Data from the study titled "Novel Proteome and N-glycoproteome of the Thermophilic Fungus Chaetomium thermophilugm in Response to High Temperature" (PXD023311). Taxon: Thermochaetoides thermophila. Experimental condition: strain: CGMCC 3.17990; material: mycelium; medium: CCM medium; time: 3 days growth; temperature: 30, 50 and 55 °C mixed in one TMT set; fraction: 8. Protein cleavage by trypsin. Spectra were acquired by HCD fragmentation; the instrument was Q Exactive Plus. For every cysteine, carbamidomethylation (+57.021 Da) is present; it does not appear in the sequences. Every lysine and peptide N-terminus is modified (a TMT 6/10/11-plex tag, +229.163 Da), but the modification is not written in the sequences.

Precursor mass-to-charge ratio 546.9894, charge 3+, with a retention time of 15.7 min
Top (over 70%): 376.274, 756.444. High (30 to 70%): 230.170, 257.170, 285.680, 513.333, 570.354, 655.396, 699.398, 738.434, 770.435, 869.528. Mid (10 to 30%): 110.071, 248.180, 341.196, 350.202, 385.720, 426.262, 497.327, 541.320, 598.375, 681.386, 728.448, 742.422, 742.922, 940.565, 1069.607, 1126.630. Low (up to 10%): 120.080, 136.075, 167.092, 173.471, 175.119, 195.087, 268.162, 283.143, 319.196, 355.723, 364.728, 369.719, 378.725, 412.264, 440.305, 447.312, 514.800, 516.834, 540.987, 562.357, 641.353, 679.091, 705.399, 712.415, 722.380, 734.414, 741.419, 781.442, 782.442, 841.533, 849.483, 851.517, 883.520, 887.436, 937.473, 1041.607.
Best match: PLGTGTLAEGHK
ID confidence: 0.99
Molecular formula: C67[13C]8H125N17[15N]2O21
Theoretical neutral mass: 1637.9507 Da
Intensity explained: 78%
Bond coverage: 10 of 11
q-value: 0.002
Protein match: 3'(2'),5'-bisphosphate nucleotidase (CTHT_0043470, G0S8U6)
Location: 211-222
Taxon: Chaetomium thermophilum
Measured neutral mass: 1637.946 Da
Order not shown by the fragments: P1-L2
Peak assignments: 110.07 = imm H, 167.09 = int(GH-CO), 195.09 = int(GH), 230.17 = cleaved tag, 257.17 = y2^2, 285.68 = y3^2, 341.20 = y4-H2O^2, 350.20 = y4^2, 376.27 = y1, 385.72 = y5^2, 440.31 = b2, 497.33 = b3, 513.33 = y2, 540.99 = precursor-H2O^3, 541.32 = precursor-H2O^3 13C, 570.35 = y3, 598.38 = b4, 655.40 = b5, 681.39 = y4-H2O, 699.40 = y4, 728.45 = a6, 738.43 = b6-H2O, 756.44 = b6, 770.44 = y5, 841.53 = a7, 851.52 = b7-H2O, 869.53 = b7, 883.52 = y6, 940.57 = b8, 1041.61 = a9, 1069.61 = b9, 1126.63 = b10